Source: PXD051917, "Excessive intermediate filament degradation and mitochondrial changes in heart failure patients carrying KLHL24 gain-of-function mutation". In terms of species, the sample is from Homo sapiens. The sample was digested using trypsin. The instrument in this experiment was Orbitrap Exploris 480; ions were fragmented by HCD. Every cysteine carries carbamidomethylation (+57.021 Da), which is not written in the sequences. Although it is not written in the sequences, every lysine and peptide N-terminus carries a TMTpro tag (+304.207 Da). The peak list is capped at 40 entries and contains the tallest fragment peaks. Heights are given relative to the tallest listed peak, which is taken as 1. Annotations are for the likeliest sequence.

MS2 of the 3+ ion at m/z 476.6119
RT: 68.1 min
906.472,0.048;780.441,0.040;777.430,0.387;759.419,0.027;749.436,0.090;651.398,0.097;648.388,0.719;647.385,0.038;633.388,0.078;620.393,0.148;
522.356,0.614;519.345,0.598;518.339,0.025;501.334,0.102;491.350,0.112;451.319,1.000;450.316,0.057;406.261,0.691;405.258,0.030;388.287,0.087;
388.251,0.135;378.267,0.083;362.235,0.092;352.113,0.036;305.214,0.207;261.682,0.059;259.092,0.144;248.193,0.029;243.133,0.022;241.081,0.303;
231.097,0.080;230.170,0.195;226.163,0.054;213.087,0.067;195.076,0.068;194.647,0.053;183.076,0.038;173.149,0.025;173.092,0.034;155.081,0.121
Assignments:
451.319,y1 +K
226.163,y1^2+
522.356,y2 +A
261.682,y2^2+
651.398,y3 +E
780.441,y4 +E
406.261,b1 +T
519.345,b2 +L
648.388,b3 +E
777.430,b4 +E
906.472,b5 +E
633.388,y3-H2O
501.334,b2-H2O
759.419,b4-H2O
378.267,a1
491.350,a2
620.393,a3
749.436,a4
231.097,EE-CO internal
241.081,EE-H2O internal
243.133,LE internal
259.092,EE internal
305.214,whole tag
Sequences that fit:
  TLEEEAK, probability 98%
Theoretical neutral mass: 1426.8165 Da
Explained intensity: 83%
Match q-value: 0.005
Organism: Homo sapiens
Measured neutral mass: 1426.814 Da
Stretches of unproven order: none